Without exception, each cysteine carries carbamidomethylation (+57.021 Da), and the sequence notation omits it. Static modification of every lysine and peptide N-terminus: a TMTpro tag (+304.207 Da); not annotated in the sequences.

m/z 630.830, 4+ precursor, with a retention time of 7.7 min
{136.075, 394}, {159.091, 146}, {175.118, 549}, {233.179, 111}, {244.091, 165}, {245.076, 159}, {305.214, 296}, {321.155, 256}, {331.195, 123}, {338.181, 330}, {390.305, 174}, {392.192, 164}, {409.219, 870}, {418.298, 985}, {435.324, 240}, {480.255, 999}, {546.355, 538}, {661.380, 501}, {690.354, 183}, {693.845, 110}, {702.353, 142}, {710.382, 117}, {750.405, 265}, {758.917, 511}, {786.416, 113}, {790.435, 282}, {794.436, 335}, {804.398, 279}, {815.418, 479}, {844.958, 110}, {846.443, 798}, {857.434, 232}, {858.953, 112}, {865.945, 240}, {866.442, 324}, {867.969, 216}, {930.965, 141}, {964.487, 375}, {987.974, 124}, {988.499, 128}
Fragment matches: y1 175.12, y2 338.18, y3 409.22, y4 480.26, y6 690.35, y7 804.40, y14++ 815.42, y15++ 865.95, y17++ 987.97, b1 418.30, b2 546.36, b3 661.38, b10++ 758.92, b11++ 794.44, b12++ 858.95, b14++ 964.49, y2-NH3 321.16, y3-NH3 392.19, y15-NH3++ 857.43, b10-NH3++ 750.41, a1 390.31, int QD 244.09, int DE 245.08, imm. Y 136.08, intact tag 305.21, y15++ isotope 866.44
Matches:
* LQDETNLRLEAENN(-nh3)LAAYR [55%]
* LQDETNLRLEAEN(-nh3)NLAAYR [15%]
Positional isomers that this scan does not fully resolve.
Measured neutral mass: 2519.291 Da

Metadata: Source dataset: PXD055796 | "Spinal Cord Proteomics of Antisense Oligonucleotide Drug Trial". The sample derives from Homo sapiens. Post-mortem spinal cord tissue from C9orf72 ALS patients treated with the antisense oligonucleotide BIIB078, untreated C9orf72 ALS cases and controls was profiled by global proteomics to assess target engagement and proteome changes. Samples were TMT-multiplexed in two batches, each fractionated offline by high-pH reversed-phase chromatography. Experimental condition: run type: fraction series; material: spinal cord tissue; extract: high-pH reversed-phase peptide fraction; fraction: 60. Peptides were generated by digestion with trypsin. Fragmentation by HCD; spectra measured on Orbitrap Astral.